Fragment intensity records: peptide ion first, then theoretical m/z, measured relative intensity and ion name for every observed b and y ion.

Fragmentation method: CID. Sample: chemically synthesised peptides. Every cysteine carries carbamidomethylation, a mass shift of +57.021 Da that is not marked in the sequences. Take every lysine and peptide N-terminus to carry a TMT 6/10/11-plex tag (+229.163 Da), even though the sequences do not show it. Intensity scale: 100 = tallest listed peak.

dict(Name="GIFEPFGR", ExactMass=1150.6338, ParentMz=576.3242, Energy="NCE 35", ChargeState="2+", mz=[175.119,287.192,376.690,400.276,476.262,547.344,605.304,676.387,752.373,773.440,865.457,920.508,977.529], int=[2.00,6.00,3.00,11.00,95.02,13.00,2.00,100.00,14.00,2.00,3.00,12.00,9.00], assignment=["y1","b1","y6 2+","b2","y4","b3","y5","b4","y6","b5","y7","b6","b7"])

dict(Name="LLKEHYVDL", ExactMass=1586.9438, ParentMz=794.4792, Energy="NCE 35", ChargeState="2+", mz=[343.254,456.338,471.823,540.352,621.884,623.356,646.320,671.418,728.932,813.596,942.639,1079.698,1132.620,1245.704], int=[2.00,2.00,3.00,12.00,33.01,5.00,3.00,31.01,100.00,2.00,5.00,1.00,2.00,2.00], assignment=["b1","b2","b4 2+","b5 2+","b6 2+","y8 2+","y5","b7 2+","b8 2+","b3","b4","b5","y7","y8"])

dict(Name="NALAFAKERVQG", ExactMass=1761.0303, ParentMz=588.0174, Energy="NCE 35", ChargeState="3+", mz=[204.098,230.137,344.213,415.250,459.267,473.288,508.806,528.334,599.371,617.859,652.392,674.401,709.919,730.443,746.440,779.977,817.477,844.006,945.568,1016.605,1163.673,1234.711,1418.832,1459.879], int=[1.47,44.11,29.40,38.23,66.15,26.47,26.47,80.83,69.10,27.93,100.00,50.00,98.49,30.87,25.00,10.29,22.06,5.88,13.24,13.24,5.88,5.88,2.94,1.47], assignment=["y2","y4 2+","b1","b2","y4","y6 2+","y7 2+","b3","b4","y9 2+","b8 2+","y10 2+","y11 2+","b9 2+","b5","b10 2+","b6","b11 2+","y6","y7","y8","y9","y11","b9"])

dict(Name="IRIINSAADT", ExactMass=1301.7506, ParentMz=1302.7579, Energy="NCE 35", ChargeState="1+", mz=[839.566,926.598,997.636,1068.673,1183.700], int=[1.00,1.00,2.00,3.00,100.00], assignment=["b5","b6","b7","b8","b9"])